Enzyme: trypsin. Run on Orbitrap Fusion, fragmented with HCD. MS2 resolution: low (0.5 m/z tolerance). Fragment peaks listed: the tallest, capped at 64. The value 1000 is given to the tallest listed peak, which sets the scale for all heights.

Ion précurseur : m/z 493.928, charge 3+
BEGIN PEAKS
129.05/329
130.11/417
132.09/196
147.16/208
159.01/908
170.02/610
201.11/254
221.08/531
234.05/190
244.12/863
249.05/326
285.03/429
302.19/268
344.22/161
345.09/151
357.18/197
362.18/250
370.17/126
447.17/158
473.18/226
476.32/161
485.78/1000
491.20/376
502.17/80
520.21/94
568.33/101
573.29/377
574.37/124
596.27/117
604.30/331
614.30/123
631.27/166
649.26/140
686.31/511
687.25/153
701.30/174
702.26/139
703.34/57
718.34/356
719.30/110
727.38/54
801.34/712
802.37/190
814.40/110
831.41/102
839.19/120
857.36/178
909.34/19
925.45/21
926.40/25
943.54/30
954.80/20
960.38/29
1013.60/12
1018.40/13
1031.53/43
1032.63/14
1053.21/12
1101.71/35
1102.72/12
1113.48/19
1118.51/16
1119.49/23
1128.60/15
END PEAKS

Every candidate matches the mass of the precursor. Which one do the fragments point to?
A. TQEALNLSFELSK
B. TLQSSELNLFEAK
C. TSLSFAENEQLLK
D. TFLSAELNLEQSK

Best fit: D
b and y ions matched in the spectrum: 4 for A, 1 for B, 4 for C and 14 for D.

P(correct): 99%
Ions assigned: y1 = 147.16; y2 = 234.05; y4 = 491.20; y5 = 604.30; y6 = 718.34; y7 = 831.41; y8 = 960.38; y9 = 1031.53; b2 = 249.05; b5 = 520.21; b6 = 649.26; y1-H2O = 129.05; y1-NH3 = 130.11; y4-H2O = 473.18; y6-NH3 = 701.30; y7-NH3 = 814.40; y8-NH3 = 943.54; b5-H2O = 502.17; b6-H2O = 631.27; a2 = 221.08; b3-H2O or y3-H2O = 344.22; y3 or b3 = 362.18; y6 iso1 = 719.30; y9 iso1 = 1032.63